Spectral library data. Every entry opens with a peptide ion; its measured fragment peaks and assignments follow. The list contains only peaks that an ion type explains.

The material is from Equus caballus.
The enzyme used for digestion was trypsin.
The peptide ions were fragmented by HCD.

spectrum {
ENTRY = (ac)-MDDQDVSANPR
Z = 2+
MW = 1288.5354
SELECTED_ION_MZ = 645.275
mz Intensity annotation
146.06 311 a(1)
157.11 15 y(1)-H2O
158.09 38 y(1)-NH3
159.08 23 internal-SA
159.11 34 internal-VS-CO
169.10 11 internal-VS-H2O
174.06 412 b(1)
175.12 219 y(1)
187.11 47 internal-VS
203.07 150 internal-DD-CO
216.10 38 internal-DQ-CO
231.06 266 internal-DD
244.09 225 internal-DQ
254.16 12 y(2)-H2O
255.14 334 y(2)-NH3
272.17 528 y(2)
273.12 22 internal-SAN
289.08 126 b(2)
302.14 14 internal-DVS
359.12 224 internal-DDQ
369.19 108 y(3)-NH3
386.21 175 y(3)
404.11 42 b(3)
434.71 16 y(8)-H2O²⁺
435.22 17 y(8)-H2O²⁺ iso1
457.25 222 y(4)
474.15 217 internal-DDQD
526.28 17 y(5)-H2O
544.28 1000 y(5)
629.19 15 b(5)-H2O
643.35 519 y(6)
647.20 58 b(5)
758.38 478 y(7)
869.41 133 y(8)-NH3
886.44 136 y(8)
1001.47 60 y(9)
1116.48 87 y(10)
}
Estimated confidence: 99%

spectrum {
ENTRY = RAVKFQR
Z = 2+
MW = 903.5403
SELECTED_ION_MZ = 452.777
mz Intensity annotation
157.11 91 y(1)-H2O
158.09 129 y(1)-NH3
175.12 1000 y(1)
211.12 110 b(2)-NH3
286.15 72 y(2)-NH3
292.69 93 b(5)-H2O²⁺
327.21 92 b(3)
444.26 836 p-NH3²⁺
450.25 135 y(3)
578.34 121 y(4)
677.41 87 y(5)
730.43 112 b(6)
748.45 558 y(6)
}
Estimated confidence: 99%

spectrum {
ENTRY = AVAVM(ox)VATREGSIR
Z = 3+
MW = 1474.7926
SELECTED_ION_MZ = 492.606
mz Intensity annotation
143.12 204 a(2)
157.11 45 y(1)-H2O
158.09 165 y(1)-NH3
171.11 107 b(2)
175.12 691 y(1)
271.18 114 y(2)-NH3
288.20 45 y(2)
375.24 95 y(3)
414.24 39 y(4)-H2O
415.23 114 y(4)-NH3
432.26 1000 y(4)
587.32 50 b(6)
717.39 38 y(6)
}
Estimated confidence: 98%

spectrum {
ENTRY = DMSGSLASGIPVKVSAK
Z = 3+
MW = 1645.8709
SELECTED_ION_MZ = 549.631
mz Intensity annotation
147.11 335 y(1)
201.12 262 y(2)-NH3
218.15 118 y(2)
219.08 1000 a(2)
247.07 200 b(2)
305.18 189 y(3)
364.74 164 y(7)²⁺
404.25 184 y(4)
532.35 229 y(5)
728.47 879 y(7)
898.57 114 y(9)
985.60 237 y(10)
1056.64 157 y(11)
}
Estimated confidence: 99%

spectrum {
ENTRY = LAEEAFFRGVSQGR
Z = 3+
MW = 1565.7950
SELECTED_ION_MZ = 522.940
mz Intensity annotation
157.10 59 internal-GV
157.11 52 y(1)-H2O
157.13 782 a(2)
158.09 245 y(1)-NH3
173.09 355 internal-AE-CO
175.12 601 y(1)
183.08 61 internal-AE-H2O
185.13 404 b(2)
186.09 35 internal-QG
191.12 156 internal-AF-CO
198.09 77 internal-SQ-H2O
201.09 417 internal-AE
215.11 105 y(2)-NH3
216.10 102 internal-SQ
219.11 32 internal-AF
231.10 153 internal-EE-CO
232.14 123 y(2)
241.08 134 internal-EE-H2O
259.09 217 internal-EE
312.12 112 internal-AEE-H2O
330.13 253 internal-AEE
360.20 63 y(3)
371.70 54 y(7)-NH3²⁺
380.21 61 y(7)²⁺
401.17 33 internal-AEEA
429.22 33 y(4)-H2O
430.20 62 y(4)-NH3
447.23 238 y(4)
453.75 176 y(8)²⁺
527.28 265 y(9)²⁺
546.30 60 y(5)
554.29 68 y(10)-NH3²⁺
562.80 584 y(10)²⁺
586.30 29 y(6)-NH3
603.32 570 y(6)
618.31 114 y(11)-H2O²⁺
618.81 132 y(11)-NH3²⁺
627.32 524 y(11)²⁺
682.84 193 y(12)-H2O²⁺
683.33 115 y(12)-NH3²⁺
691.84 926 y(12)²⁺
727.36 1000 y(13)²⁺
742.39 212 y(7)-NH3
889.46 374 y(8)-NH3
1036.54 222 y(9)-NH3
}
Estimated confidence: 99%